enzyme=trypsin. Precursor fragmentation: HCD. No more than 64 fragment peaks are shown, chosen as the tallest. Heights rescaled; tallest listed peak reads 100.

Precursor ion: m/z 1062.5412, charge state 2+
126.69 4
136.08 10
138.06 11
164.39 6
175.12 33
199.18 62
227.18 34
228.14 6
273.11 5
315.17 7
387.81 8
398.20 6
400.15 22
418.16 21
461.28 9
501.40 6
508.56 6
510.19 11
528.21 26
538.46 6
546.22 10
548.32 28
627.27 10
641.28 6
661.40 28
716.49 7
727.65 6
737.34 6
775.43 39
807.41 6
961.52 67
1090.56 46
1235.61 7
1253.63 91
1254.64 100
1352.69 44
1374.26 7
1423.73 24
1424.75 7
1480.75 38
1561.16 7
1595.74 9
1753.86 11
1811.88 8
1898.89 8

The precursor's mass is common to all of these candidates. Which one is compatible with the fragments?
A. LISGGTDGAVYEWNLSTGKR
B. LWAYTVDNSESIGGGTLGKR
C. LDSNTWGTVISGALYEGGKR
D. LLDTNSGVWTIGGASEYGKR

It is A, LISGGTDGAVYEWNLSTGKR. The b and y ion matches total 13 for A, 2 for B, 1 for C and 4 for D.

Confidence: 99%
Annotation: 1254.64: y10 M+1, 1253.63: y10, 961.52: y8, 199.18: a2, 1090.56: y9, 1352.69: y11, 775.43: y7, 1480.75: y13, 227.18: b2, 175.12: y1, 661.40: y6, 548.32: y5, 1423.73: y12, 1753.86: y16, 136.08: imm. Y, 461.28: y4, 1235.61: y10-H2O, 315.17: int. NLS, 228.14: int. NL